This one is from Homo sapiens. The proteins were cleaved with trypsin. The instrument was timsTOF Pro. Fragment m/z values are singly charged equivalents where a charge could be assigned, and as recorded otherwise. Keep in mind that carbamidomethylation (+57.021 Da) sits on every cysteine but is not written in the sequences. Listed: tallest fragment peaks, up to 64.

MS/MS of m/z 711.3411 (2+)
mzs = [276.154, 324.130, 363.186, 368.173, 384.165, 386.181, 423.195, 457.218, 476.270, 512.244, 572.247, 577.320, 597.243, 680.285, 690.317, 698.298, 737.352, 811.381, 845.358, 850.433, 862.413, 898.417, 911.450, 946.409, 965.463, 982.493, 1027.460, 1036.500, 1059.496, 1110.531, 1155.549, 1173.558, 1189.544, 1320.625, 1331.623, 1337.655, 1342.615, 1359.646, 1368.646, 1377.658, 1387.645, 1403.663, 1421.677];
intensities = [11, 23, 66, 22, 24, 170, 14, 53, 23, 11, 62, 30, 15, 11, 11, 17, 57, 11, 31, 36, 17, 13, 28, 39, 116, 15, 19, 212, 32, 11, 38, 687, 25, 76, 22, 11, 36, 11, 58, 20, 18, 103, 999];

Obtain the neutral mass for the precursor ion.
Evaluating 2 × (m/z − 1.00728) gives 1420.668 Da.

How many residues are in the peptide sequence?
The peptide is 12 residues long.

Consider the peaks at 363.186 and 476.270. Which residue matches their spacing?
Between the peaks lies a gap of 113.084, matching leucine or isoleucine (L/I), for which the residue mass is 113.084.

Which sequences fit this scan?
TFHADICTLSEK
Confidence: 99%

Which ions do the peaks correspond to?
y2 276.154 | y3 363.186 | y4 476.270 | y5 577.320 | y6 737.352 | y7 850.433 | y8 965.463 | y9 1036.500 | y10 1173.558 | y11 1320.625 | b3 386.181 | b4 457.218 | b5 572.247 | b7 845.358 | b8 946.409 | b9 1059.496 | y10-H2O 1155.549 | b3-H2O 368.173 | precursor 1421.677 | int. HAD 324.130

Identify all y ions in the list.
y2, y3, y4, y5, y6, y7, y8, y9, y10 and y11.